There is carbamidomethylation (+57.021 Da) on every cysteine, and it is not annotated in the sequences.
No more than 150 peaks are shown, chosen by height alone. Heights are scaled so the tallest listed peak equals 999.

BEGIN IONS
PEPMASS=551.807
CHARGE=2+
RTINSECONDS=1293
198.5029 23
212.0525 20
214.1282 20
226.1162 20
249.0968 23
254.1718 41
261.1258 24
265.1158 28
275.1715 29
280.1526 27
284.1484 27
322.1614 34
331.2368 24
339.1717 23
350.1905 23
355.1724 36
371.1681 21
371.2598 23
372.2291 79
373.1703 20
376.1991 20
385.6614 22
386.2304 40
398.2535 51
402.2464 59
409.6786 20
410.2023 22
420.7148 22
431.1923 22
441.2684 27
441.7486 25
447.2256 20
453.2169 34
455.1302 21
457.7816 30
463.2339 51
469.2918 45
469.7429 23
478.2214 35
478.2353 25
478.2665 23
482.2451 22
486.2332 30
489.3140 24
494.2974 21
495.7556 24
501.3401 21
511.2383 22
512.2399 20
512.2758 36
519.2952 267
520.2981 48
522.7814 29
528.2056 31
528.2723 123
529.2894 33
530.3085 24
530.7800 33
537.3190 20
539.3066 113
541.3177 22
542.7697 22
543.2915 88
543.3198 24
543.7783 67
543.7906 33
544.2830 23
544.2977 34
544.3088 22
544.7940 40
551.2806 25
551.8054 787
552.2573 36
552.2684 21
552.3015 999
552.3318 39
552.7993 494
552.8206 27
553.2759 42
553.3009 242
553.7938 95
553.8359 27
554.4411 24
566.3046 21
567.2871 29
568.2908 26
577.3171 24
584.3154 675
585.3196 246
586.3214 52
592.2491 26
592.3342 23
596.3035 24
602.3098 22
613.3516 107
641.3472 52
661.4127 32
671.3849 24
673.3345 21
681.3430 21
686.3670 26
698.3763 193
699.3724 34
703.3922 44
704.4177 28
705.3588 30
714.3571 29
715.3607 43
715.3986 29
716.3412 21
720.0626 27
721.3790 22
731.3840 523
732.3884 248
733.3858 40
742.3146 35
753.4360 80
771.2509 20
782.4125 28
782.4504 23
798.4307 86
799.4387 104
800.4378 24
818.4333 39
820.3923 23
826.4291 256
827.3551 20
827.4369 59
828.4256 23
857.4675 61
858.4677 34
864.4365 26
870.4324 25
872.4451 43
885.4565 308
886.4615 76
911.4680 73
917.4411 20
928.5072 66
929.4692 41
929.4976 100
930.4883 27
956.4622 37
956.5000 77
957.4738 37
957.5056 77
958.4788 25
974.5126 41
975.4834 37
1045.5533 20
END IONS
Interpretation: RQLADFPGAK
Estimated probability: 99%
Share of listed intensity explained: 42%
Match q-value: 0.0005
Measured neutral mass: 1101.599 Da
Interpreted peaks: y3 = 275.1715 | b5-NH3++ = 284.1484 | y4 = 372.2291 | b3 = 398.2535 | internal ADFP = 431.1923 | internal LADF = 447.2256 | b4 = 469.2918 | b9-H2O++ = 469.7429 | y5 = 519.2952 | y5 isotope = 520.2981 | prec-NH3++ = 543.2915 | prec-NH3++ isotope = 543.7906 | prec++ = 551.8054 | b5-H2O = 566.3046 | b5-NH3 = 567.2871 | b5 = 584.3154 | b5 isotope = 585.3196 | b5 2nd isotope = 586.3214 | a6 = 703.3922 | y7 = 705.3588 | b6-NH3 = 714.3571 | b6 = 731.3840 | b6 isotope = 732.3884 | b6 2nd isotope = 733.3858 | a7 = 800.4378 | y8 = 818.4333 | b7 = 828.4256 | a8 = 857.4675 | a8 isotope = 858.4677 | b8 = 885.4565 | b8 isotope = 886.4615 | y9-H2O = 928.5072 | y9-NH3 = 929.4692 | b9 = 956.5000 | b9 isotope = 957.5056

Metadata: Organism of origin: Adineta vaga. Conditions of this sample: material: whole animal soluble protein extract. Proteolysis was carried out with trypsin. Instrument | timsTOF Pro.